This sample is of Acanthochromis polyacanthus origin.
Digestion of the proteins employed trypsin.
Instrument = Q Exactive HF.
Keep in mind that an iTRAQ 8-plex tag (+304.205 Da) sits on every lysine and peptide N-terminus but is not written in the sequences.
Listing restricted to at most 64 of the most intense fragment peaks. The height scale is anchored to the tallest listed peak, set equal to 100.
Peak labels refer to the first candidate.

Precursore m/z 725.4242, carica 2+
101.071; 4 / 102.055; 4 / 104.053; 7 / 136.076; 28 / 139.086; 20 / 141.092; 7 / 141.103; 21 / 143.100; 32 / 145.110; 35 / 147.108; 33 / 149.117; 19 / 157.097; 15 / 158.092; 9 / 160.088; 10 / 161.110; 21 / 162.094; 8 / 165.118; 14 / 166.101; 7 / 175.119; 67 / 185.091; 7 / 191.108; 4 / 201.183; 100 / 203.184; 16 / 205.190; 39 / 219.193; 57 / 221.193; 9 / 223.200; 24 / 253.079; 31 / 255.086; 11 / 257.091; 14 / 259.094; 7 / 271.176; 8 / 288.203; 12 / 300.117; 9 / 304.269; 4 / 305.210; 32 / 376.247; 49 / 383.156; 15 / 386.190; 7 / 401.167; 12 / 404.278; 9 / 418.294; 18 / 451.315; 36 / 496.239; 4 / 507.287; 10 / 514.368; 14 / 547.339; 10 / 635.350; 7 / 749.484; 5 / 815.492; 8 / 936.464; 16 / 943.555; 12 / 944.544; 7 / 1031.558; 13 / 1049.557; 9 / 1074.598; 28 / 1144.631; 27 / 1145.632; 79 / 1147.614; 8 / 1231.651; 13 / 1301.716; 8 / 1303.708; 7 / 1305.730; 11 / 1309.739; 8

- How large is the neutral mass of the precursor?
  The expression (m/z − 1.00728) × 2 evaluates to 1448.834 Da.

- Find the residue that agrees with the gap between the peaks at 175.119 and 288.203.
  The two peaks differ by 113.084; this matches leucine or isoleucine (L/I), residue mass 113.084.

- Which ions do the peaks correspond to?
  {"101.071": "Q immonium", "102.055": "E immonium", "104.053": "M immonium", "158.092": "y(1)-NH3", "175.119": "y(1)", "271.176": "y(2)-NH3", "288.203": "y(2)", "305.210": "intact tag", "376.247": "b(1)", "507.287": "b(2)", "514.368": "y(4)", "635.350": "b(3)", "815.492": "y(7)", "936.464": "b(6)", "943.555": "y(8)", "1031.558": "b(7)-H2O", "1049.557": "b(7)", "1074.598": "y(9)", "1144.631": "b(8)-H2O", "1145.632": "b(8)-NH3"}

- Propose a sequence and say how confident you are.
  AMQTAEIILR (0.99)

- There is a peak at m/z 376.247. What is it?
  At m/z 376.247: b(1), corresponding to the first residue (A), charge 1+.